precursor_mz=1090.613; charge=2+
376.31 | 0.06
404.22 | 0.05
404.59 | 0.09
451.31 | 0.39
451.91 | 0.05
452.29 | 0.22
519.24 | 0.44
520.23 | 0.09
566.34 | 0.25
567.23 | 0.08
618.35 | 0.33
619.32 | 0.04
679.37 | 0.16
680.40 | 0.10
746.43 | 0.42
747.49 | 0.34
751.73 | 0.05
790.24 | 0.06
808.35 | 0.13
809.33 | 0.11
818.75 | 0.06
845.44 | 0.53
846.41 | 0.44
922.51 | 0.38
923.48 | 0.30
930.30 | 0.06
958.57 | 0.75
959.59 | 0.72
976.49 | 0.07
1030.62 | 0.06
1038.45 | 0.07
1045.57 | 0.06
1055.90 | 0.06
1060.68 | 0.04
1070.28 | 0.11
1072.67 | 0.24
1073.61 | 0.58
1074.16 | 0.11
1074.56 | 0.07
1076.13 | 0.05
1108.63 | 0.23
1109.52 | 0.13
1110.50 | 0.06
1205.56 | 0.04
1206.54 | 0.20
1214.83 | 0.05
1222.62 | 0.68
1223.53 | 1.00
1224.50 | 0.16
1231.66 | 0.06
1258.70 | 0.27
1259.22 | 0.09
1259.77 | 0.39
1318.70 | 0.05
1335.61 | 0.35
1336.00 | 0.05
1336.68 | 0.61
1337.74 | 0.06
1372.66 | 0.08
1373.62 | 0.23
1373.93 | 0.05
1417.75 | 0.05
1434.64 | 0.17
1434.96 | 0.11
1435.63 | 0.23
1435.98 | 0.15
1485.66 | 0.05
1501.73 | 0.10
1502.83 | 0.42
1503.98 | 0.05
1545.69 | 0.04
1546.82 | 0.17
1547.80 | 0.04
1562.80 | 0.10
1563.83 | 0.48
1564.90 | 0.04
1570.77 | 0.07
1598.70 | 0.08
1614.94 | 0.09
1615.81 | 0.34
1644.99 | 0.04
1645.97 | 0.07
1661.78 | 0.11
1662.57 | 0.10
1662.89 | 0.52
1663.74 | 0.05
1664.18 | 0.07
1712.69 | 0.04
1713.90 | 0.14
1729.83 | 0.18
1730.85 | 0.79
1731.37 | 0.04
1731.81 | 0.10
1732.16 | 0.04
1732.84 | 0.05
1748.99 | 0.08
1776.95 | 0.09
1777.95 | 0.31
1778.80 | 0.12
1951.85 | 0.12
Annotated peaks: y1 451.31 | y2 566.34 | y3 679.37 | y4 808.35 | y5 922.51 | y6 1108.63 | y7 1222.62 | y8 1335.61 | y9 1434.64 | y10 1562.80 | y11 1661.78 | y12 1776.95 | b1 404.22 | b2 519.24 | b3 618.35 | b4 746.43 | b5 845.44 | b6 958.57 | b7 1072.67 | b8 1258.70 | b9 1372.66 | b10 1501.73 | b11 1614.94 | b12 1729.83 | y7-NH3 1205.56 | y8-NH3 1318.70 | y9-NH3 1417.75 | y11-NH3 1644.99 | a1 376.31 | b2 M+1 520.23 | y2 M+1 567.23 | b3 M+1 619.32 | y6 M+1 1109.52
Peptide call: [TMTpro]-VDVQVINWNEIDK[TMTpro] (near certain, 99%)
Chemical formula: C86[13C]14H160N20[15N]4O29
Backbone bonds with an ion: 12 of 12
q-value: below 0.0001
Organism: Streptomyces formicae
Precursor neutral mass: 2179.211 Da
Order not shown by the fragments: none

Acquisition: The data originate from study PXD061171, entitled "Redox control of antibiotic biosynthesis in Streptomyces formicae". The biological source of the sample is Streptomyces formicae. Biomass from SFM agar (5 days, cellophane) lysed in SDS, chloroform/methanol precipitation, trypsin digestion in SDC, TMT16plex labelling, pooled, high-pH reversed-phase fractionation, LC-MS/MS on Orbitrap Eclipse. Experimental condition: material: whole-cell biomass; medium: SFM agar; time: 5 days growth. Digested with trypsin. The peptide ions were fragmented by CID; the mass spectrometer was Orbitrap Eclipse. Fragment masses are of low resolution, good to about 0.5 m/z.